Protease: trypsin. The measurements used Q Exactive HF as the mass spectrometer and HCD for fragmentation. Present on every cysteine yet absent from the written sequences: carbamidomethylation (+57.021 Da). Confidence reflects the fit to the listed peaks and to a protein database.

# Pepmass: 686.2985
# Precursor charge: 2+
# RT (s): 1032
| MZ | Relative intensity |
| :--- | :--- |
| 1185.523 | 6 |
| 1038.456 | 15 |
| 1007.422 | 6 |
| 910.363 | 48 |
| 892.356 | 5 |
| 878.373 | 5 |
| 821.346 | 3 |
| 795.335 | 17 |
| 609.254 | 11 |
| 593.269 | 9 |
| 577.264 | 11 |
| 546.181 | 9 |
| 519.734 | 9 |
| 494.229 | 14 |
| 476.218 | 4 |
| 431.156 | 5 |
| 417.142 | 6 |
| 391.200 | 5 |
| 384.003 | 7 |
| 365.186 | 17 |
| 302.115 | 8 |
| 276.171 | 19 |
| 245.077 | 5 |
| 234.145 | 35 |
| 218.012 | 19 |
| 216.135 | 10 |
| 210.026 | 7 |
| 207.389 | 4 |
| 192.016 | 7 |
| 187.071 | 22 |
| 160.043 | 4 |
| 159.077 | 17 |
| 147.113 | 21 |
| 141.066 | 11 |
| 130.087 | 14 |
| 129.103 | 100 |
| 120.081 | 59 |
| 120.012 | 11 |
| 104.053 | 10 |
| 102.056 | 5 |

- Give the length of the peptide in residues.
  Peptide length = 11 residues.

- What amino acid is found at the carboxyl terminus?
  K (lysine).

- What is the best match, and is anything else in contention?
  GEFKDWDEMSK 0.99

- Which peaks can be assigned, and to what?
  Imm-E	102.056
Imm-M	104.053
Imm-F	120.081
y_1-H2O+	129.103
y_1-NH3+	130.087
y_1+	147.113
a_2+	159.077
b_2+	187.071
y_2-H2O+	216.135
y_2+	234.145
int. DE	245.077
int. FK	276.171
int. DW	302.115
y_3+	365.186
int. FKD	391.200
int. DWD	417.142
int. WDE	431.156
y_4-H2O+	476.218
y_4+	494.229
y_8++	519.734
int. DWDE	546.181
b_5+	577.264
y_9++	593.269
y_5+	609.254
y_6+	795.335
b_7+	878.373
y_7-H2O+	892.356
y_7+	910.363
y_8+	1038.456
y_9+	1185.523

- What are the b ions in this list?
  b2, b5 and b7.

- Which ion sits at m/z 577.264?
  At m/z 577.264: b_5+, corresponding to the first 5 residues (GEFKD), charge 1+.

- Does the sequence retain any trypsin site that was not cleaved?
  The peptide has 1, after K4.

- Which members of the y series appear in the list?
  y1, y2, y3, y4, y5, y6, y7, y8 and y9.